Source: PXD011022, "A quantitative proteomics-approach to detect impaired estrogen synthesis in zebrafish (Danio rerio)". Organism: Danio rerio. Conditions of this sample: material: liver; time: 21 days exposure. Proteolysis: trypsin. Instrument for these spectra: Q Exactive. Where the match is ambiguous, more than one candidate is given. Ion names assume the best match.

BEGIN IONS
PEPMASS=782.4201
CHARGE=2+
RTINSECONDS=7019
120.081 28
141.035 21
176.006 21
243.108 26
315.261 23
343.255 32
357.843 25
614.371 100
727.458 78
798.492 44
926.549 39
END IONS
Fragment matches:
343.255,b1
614.371,b4
727.458,b5
798.492,b6
926.549,b7
243.108,y2-H2O
315.261,a1
120.081,immonium F
Match: [TMT6plex]-IVGDLAQFMVQN
Chance of being right: 90%
Lower-ranked matches: nothing close
PTMs: a TMT 6/10/11-plex tag on the N-terminus; Formula: C67[13C]4H115N16[15N]O20S; Calculated mass: 1562.8330 Da; Error: -4.7 ppm; Share of listed intensity explained: 85%; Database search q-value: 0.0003; Observed mass: 1562.826 Da